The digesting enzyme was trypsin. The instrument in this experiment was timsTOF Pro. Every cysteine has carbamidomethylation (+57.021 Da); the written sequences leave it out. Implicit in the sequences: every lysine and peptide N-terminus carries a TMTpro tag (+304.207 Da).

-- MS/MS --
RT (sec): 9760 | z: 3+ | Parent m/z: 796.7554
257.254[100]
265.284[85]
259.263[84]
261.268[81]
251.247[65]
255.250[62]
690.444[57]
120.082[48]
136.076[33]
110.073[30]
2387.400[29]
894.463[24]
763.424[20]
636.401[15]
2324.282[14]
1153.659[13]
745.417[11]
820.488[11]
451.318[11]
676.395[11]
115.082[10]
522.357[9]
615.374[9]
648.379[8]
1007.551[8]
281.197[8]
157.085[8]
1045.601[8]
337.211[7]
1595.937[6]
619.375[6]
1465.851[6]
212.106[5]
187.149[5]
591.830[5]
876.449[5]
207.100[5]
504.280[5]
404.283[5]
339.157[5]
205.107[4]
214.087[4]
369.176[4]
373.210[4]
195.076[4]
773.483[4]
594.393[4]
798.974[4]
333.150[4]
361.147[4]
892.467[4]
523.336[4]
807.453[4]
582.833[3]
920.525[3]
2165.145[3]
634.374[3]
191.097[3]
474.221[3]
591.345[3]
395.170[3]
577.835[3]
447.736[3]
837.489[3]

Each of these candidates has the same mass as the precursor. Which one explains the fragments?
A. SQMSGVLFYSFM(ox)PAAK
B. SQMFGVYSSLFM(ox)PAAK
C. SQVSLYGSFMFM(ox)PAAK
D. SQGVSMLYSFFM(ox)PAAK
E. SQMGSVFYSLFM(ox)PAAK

D; SQGVSMLYSFFM(ox)PAAK.

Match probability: 98%
Peaks accounted for:
y4+	690.444
imm F	120.082
imm Y	136.076
b6+	894.463
b5+	763.424
b5-H2O+	745.417
y1+	451.318
b4+	676.395
y2+	522.357
b7+	1007.551
y4-NH3++	337.211
b6-H2O+	876.449
y5-CH4SO+	773.483
y5+	837.489